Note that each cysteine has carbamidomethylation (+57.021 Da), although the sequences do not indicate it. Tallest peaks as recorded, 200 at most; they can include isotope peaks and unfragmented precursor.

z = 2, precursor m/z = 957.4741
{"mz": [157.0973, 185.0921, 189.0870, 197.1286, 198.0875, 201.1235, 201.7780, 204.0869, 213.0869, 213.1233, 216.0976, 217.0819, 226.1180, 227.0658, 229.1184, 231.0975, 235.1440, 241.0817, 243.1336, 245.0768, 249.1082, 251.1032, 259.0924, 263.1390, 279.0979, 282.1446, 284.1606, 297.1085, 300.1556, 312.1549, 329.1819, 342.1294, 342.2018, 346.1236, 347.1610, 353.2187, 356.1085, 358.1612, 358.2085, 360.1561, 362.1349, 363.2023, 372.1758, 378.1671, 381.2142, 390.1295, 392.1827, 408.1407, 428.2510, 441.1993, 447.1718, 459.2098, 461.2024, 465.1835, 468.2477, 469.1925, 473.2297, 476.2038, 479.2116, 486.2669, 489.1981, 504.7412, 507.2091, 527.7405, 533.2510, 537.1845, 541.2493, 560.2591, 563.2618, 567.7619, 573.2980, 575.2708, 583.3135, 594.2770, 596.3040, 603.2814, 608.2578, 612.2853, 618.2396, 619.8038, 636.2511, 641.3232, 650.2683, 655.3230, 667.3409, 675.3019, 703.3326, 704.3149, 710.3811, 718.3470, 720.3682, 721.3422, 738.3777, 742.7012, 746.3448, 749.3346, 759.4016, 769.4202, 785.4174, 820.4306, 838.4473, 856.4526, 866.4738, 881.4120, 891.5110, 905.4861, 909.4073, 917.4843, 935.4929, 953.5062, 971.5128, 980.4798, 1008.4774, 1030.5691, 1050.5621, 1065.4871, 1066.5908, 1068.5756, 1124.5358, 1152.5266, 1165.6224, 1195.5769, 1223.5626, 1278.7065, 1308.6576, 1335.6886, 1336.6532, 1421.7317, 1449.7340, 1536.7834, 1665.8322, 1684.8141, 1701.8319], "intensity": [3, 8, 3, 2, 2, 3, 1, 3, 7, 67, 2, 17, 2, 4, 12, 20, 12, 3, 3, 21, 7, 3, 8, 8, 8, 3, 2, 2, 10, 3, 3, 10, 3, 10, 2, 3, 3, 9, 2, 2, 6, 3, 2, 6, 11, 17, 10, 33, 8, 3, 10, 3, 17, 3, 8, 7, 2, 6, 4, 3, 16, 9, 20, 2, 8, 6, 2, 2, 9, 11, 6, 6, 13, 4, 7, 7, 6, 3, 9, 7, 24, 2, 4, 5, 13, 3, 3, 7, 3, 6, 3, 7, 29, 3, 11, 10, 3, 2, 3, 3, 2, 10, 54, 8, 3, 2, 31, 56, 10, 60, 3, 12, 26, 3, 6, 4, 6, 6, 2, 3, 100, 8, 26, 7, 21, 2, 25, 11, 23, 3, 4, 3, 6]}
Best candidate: EDYVELPPSVSQAAKSPP
Certainty: 90%
Calculated mass: 1912.9418 Da
Matched intensity: 50%
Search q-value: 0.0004
Protein: Cytokine receptor common subunit beta (Csf2rb, P26955)
Protein positions: 763-780
Protein's organism: Mus musculus
Observed mass: 1912.934 Da
Stretches of unproven order: E1-D2, S9-V10, S11-A14
Interpreted peaks: 213.12 (y2), 300.16 (y3), 428.25 (y4), 785.42 (y8), 971.51 (y10), 486.27 (y10++), 1068.58 (y11), 1165.62 (y12), 583.31 (y12++), 1278.71 (y13), 245.08 (b2), 408.14 (b3), 507.21 (b4), 636.25 (b5), 749.33 (b6), 1701.83 (b16), 282.14 (y3-H2O), 866.47 (y9-H2O), 953.51 (y10-H2O), 1050.56 (y11-H2O), 227.07 (b2-H2O), 390.13 (b3-H2O), 489.20 (b4-H2O), 618.24 (b5-H2O), 1684.81 (b16-NH3), 217.08 (a2), 479.21 (a4), 608.26 (a5), 721.34 (a6), 157.10 (internal-PS-CO), 185.09 (internal-PS), 198.09 (internal-SQ-H2O), 201.12 (internal-VE-CO), 216.10 (internal-SQ), 229.12 (internal-VE), 235.14 (internal-YV-CO), 243.13 (internal-EL), 251.10 (internal-DY-CO), 263.14 (internal-YV), 279.10 (internal-DY), 284.16 (internal-PSV), 342.20 (internal-VEL), 358.21 (internal-AAKS), 378.17 (internal-DYV), 381.21 (internal-PPSV), 392.18 (internal-YVE), 468.25 (internal-PPSVS), 596.30 (internal-PPSVSQ)

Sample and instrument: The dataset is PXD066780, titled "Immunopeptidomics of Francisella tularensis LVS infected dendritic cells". Protease: none. Source instrument: Q Exactive.